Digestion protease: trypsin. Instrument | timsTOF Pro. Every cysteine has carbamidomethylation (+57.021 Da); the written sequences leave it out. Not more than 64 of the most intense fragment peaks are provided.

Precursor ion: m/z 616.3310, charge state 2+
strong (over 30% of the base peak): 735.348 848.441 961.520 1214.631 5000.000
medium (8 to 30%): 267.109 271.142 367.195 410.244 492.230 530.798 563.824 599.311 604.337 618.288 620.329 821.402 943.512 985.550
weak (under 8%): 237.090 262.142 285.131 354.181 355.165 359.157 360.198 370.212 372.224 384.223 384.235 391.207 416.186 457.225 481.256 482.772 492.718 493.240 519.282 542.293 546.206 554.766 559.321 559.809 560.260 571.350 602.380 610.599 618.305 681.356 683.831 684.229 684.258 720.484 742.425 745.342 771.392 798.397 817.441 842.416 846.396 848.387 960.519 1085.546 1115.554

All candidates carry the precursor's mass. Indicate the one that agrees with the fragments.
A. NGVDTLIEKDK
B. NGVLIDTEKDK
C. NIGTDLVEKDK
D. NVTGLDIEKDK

Candidate B.

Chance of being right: 99%
Fragment assignments: 262.142 is y2 | 271.142 is b3 | 367.195 is b4-NH3 | 372.224 is y3-H2O | 384.223 is b4 | 481.256 is y8²⁺ | 519.282 is y4 | 530.798 is y9²⁺ | 620.329 is y5 | 735.348 is y6 | 842.416 is b8 | 848.441 is y7 | 943.512 is y8-H2O | 961.520 is y8 | 1085.546 is b10